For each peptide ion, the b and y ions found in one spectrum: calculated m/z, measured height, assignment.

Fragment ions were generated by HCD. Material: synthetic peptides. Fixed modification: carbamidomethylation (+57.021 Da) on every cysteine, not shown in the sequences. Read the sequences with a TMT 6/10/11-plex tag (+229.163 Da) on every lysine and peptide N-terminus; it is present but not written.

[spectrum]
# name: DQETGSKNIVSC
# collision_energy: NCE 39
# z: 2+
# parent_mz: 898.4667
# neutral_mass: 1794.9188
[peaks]
* 179.05(12) <y1+>
* 266.08(10) <y2+>
* 345.20(76) <b1+>
* 473.26(24) <b2+>
* 602.30(35) <b3+>
* 602.83(26) <b7++>
* 659.85(100) <b8++>
* 703.35(15) <b4+>
* 716.40(28) <b9++>
* 760.37(13) <b5+>
* 765.93(15) <b10++>
* 809.45(5) <b11++>
* 847.40(13) <b6+>
* 949.53(2) <y6+>
* 1036.57(2) <y7+>
* 1093.59(4) <y8+>
* 1194.64(3) <y9+>
* 1318.70(3) <b8+>

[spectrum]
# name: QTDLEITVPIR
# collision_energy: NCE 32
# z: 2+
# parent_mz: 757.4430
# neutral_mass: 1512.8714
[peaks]
* 175.12(63) <y1+>
* 288.20(2) <y2+>
* 358.23(51) <b1+>
* 385.26(49) <y3+>
* 459.28(16) <b2+>
* 484.32(13) <y4+>
* 574.30(98) <b3+>
* 585.37(14) <y5+>
* 687.39(23) <b4+>
* 698.46(43) <y6+>
* 816.43(83) <b5+>
* 827.50(15) <y7+>
* 929.51(33) <b6+>
* 940.58(100) <y8+>
* 1030.56(41) <b7+>
* 1055.61(24) <y9+>
* 1129.63(33) <b8+>
* 1156.66(63) <y10+>
* 1339.77(18) <b10+>

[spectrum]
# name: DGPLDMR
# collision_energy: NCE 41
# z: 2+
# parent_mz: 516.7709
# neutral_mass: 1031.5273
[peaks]
* 175.12(30) <y1+>
* 306.16(100) <y2+>
* 345.20(17) <b1+>
* 402.22(18) <b2+>
* 421.19(1) <y3+>
* 499.27(6) <b3+>
* 612.36(9) <b4+>
* 631.32(1) <y5+>
* 688.34(21) <y6+>
* 727.38(33) <b5+>

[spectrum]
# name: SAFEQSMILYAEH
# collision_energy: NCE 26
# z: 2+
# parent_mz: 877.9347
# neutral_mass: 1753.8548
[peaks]
* 156.08(100) <y1+>
* 285.12(30) <y2+>
* 317.20(4) <b1+>
* 356.16(38) <y3+>
* 388.24(6) <b2+>
* 519.22(33) <y4+>
* 535.31(5) <b3+>
* 632.30(17) <y5+>
* 664.35(10) <b4+>
* 745.39(6) <y6+>
* 792.41(10) <b5+>
* 879.44(14) <b6+>
* 963.46(3) <y8+>
* 1010.48(29) <b7+>
* 1123.57(47) <b8+>
* 1236.65(44) <b9+>
* 1367.63(3) <y11+>
* 1399.71(20) <b10+>
* 1470.75(19) <b11+>
* 1599.79(32) <b12+>

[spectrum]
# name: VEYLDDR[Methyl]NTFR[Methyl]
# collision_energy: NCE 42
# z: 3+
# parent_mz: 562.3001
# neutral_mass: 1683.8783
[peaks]
* 189.13(58) <y1+>
* 329.24(31) <b1+>
* 336.20(11) <y2+>
* 361.21(57) <y5++>
* 418.72(100) <y6++>
* 437.25(16) <y3+>
* 458.28(63) <b2+>
* 476.24(3) <y7++>
* 532.78(2) <y8++>
* 551.29(34) <y4+>
* 614.31(7) <y9++>
* 621.34(41) <b3+>
* 624.82(2) <b8++>
* 675.35(3) <b9++>
* 678.83(3) <y10++>
* 734.43(8) <b4+>
* 748.88(2) <b10++>
* 849.46(28) <b5+>
* 964.48(6) <b6+>

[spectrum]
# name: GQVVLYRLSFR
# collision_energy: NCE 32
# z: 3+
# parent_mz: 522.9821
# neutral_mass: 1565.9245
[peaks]
* 175.12(14) <y1+>
* 287.19(2) <b1+>
* 322.19(2) <y2+>
* 339.71(1) <y5++>
* 409.22(4) <y3+>
* 415.25(19) <b2+>
* 421.24(1) <y6++>
* 477.78(1) <y7++>
* 514.32(24) <b3+>
* 522.30(8) <y4+>
* 523.32(100) <b7++>
* 527.31(2) <y8++>

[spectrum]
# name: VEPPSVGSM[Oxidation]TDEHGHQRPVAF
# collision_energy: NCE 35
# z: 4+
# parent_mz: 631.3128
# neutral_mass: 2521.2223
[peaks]
* 166.09(7) <y1+>
* 237.12(2) <y2+>
* 329.24(12) <b1+>
* 433.24(6) <y4+>
* 458.28(100) <b2+>
* 524.78(7) <y9++>
* 555.33(46) <b3+>
* 589.30(5) <y10++>
* 589.35(6) <y5+>
* 646.81(4) <y11++>
* 697.33(17) <y12++>
* 717.40(13) <y6+>
* 739.42(47) <b5+>
* 770.85(7) <y13++>
* 814.37(7) <y14++>
* 838.49(7) <b6+>
* 842.88(32) <y15++>
* 854.46(7) <y7+>
* 892.41(6) <y16++>
* 911.48(21) <y8+>
* 935.93(6) <y17++>
* 984.46(4) <y18++>
* 1048.54(8) <y9+>
* 1177.59(4) <y10+>

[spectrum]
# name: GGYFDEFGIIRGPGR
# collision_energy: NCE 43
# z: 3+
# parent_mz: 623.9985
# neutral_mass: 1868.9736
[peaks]
* 165.10(1) <y3++>
* 175.12(44) <y1+>
* 232.14(3) <y2+>
* 271.66(2) <y5++>
* 287.19(11) <b1+>
* 328.20(4) <y6++>
* 329.19(15) <y3+>
* 344.21(31) <b2+>
* 384.75(3) <y7++>
* 386.21(58) <y4+>
* 413.26(4) <y8++>
* 486.79(19) <y9++>
* 507.28(76) <b3+>
* 542.32(7) <y5+>
* 551.31(22) <y10++>
* 608.83(2) <y11++>
* 654.34(26) <b4+>
* 682.36(3) <y12++>
* 742.89(1) <b11++>
* 763.89(1) <y13++>
* 769.37(100) <b5+>
* 792.40(3) <y14++>
* 825.51(3) <y8+>
* 848.44(2) <b14++>
* 898.41(35) <b6+>
* 972.57(2) <y9+>
* 1045.48(6) <b7+>
* 1101.62(1) <y10+>
* 1102.50(12) <b8+>
* 1215.59(2) <b9+>

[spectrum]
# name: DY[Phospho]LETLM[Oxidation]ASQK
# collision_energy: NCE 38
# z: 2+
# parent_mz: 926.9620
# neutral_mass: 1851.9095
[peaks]
* 345.20(80) <b1+>
* 376.28(100) <y1+>
* 504.33(46) <y2+>
* 588.23(49) <b2+>
* 591.37(59) <y3+>
* 662.40(58) <y4+>
* 701.31(45) <b3+>
* 809.44(9) <y5+>
* 830.35(60) <b4+>
* 922.52(3) <y6+>
* 931.40(30) <b5+>
* 1023.57(5) <y7+>
* 1044.49(25) <b6+>
* 1152.61(3) <y8+>
* 1191.52(4) <b7+>

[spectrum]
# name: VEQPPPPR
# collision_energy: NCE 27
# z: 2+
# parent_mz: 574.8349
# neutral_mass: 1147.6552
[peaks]
* 175.12(17) <y1+>
* 272.17(7) <y2+>
* 329.24(46) <b1+>
* 369.22(6) <y3+>
* 458.28(48) <b2+>
* 466.28(7) <y4+>
* 563.33(60) <y5+>
* 586.34(100) <b3+>
* 683.39(16) <b4+>
* 691.39(42) <y6+>
* 780.45(13) <b5+>
* 820.43(32) <y7+>

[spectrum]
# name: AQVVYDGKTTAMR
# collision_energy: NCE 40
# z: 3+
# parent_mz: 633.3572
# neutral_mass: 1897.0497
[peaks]
* 175.12(100) <y1+>
* 301.21(37) <b1+>
* 306.16(4) <y2+>
* 377.20(6) <y3+>
* 429.27(67) <b2+>
* 478.24(5) <y4+>
* 497.29(71) <y7++>
* 528.33(62) <b3+>
* 579.29(7) <y5+>
* 627.40(32) <b4+>
* 636.33(9) <y9++>
* 660.39(5) <b8++>
* 685.87(7) <y10++>
* 735.40(5) <y11++>
* 761.44(4) <b10++>
* 790.47(7) <b5+>
* 862.48(7) <b12++>
* 905.49(23) <b6+>
* 993.57(11) <y7+>
* 1108.60(10) <y8+>